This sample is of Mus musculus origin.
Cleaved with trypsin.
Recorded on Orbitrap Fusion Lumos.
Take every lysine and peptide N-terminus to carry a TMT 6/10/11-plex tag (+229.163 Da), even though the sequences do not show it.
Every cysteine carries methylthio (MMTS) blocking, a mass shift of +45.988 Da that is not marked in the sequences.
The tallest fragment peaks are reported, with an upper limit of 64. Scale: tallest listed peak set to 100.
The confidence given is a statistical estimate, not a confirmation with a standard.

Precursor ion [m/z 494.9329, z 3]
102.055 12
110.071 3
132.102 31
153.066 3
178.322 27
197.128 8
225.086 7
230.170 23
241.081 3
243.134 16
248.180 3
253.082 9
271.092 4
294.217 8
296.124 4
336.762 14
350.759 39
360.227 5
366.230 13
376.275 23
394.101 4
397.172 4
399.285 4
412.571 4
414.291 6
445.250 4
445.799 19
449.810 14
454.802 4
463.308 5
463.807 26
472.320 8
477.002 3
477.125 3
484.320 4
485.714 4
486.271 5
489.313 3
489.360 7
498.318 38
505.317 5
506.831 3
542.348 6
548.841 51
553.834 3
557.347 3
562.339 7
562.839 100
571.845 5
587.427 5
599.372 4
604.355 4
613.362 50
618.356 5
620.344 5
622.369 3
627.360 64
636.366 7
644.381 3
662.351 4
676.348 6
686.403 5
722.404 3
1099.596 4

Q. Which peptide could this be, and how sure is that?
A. KLPES(ph)EEL
Est. probability: 99%

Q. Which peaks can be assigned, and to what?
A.
- b6-H3PO4(2+), 562.839
- b7-H3PO4(2+), 627.360
- b2(2+), 350.759
- b5-H3PO4(2+), 498.318
- y1, 132.102
- b4(2+), 463.807
- intact tag, 230.170
- y2-H2O, 243.134
- immonium E, 102.055
- b1(2+), 294.217
- b7(2+), 676.348
- b1, 587.427
- b4-H2O(2+), 454.802
- b3(2+), 399.285
- int(PES(ph)), 394.101

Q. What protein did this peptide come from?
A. Myozenin-3 (Myoz3, Q8R4E4), residues 238 to 245.

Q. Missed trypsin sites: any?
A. Missed sites: 1, after K1.

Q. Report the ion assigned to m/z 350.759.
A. m/z 350.759 corresponds to b2(2+), i.e. the first 2 residues (KL), charge 2+.